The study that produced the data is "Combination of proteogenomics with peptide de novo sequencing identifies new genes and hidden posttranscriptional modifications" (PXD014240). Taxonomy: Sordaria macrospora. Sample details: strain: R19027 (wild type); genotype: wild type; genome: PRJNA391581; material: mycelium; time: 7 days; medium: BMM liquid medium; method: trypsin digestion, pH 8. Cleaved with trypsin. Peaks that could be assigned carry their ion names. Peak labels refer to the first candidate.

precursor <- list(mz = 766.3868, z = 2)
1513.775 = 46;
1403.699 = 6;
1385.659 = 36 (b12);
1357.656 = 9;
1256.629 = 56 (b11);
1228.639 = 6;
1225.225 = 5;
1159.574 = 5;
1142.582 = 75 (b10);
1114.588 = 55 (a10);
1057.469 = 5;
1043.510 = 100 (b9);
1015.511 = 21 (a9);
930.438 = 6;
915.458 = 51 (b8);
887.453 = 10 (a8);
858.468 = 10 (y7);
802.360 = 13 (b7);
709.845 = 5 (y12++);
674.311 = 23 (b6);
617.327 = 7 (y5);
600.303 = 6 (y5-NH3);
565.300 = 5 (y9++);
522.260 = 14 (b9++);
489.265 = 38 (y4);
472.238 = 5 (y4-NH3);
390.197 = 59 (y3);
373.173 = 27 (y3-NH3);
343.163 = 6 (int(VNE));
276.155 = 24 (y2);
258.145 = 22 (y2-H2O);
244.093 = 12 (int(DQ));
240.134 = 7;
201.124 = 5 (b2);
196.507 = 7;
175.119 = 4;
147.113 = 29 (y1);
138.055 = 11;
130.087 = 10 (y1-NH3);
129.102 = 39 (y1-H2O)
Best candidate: LSSDRDQLQVNEK, 0.99
PTMs: none | Molecular formula: C62H106N20O25 | Theoretical neutral mass: 1530.7638 Da | Cleavages seen: 10 of 12 | Protein's organism: Sordaria macrospora | Precursor neutral mass: 1530.759 Da | Order not shown by the fragments: S3-D4, R5-D6